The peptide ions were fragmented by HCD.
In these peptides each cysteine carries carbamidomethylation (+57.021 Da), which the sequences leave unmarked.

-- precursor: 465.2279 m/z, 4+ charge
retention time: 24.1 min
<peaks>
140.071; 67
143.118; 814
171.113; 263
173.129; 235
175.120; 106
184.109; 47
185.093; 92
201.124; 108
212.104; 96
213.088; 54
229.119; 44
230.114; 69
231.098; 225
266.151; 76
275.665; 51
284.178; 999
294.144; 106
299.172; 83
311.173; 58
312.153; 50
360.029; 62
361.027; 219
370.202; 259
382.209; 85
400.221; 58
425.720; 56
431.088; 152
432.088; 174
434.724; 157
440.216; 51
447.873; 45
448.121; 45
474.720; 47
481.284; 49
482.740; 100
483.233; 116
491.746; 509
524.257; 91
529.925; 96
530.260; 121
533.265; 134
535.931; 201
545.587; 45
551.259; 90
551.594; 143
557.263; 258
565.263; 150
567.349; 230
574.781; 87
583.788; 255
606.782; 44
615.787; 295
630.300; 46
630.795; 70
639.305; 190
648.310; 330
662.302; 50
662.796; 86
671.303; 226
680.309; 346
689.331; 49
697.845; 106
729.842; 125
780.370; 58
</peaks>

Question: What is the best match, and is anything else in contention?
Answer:
- AVQTVETM(+15.99)NEGDHRVR (confident)

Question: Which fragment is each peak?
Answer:
* 143.12 = a2
* 171.11 = b2
* 173.13 = internal-TV-CO
* 175.12 = y1
* 201.12 = internal-TV
* 212.10 = internal-QT-H2O
* 213.09 = internal-ET-H2O
* 229.12 = internal-VE
* 230.11 = internal-QT
* 231.10 = internal-ET
* 275.67 = y4-NH3^2+
* 284.18 = y4^2+
* 299.17 = b3
* 370.20 = y6^2+
* 382.21 = b4-H2O
* 400.22 = b4
* 425.72 = y7-H2O^2+
* 434.72 = y7^2+
* 482.74 = y8-H2O^2+
* 483.23 = y8-NH3^2+
* 491.75 = y8^2+
* 533.27 = y9-CH4SO^2+
* 565.26 = y9^2+
* 567.35 = y4
* 583.79 = y10-CH4SO^2+
* 606.78 = y10-H2O^2+
* 615.79 = y10^2+
* 648.31 = y11-CH4SO^2+
* 671.30 = y11-H2O^2+
* 680.31 = y11^2+
* 697.85 = y12-CH4SO^2+
* 729.84 = y12^2+
* 780.37 = y13^2+

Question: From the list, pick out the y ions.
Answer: y1, y4, y6, y7, y8, y9, y10, y11, y12 and y13.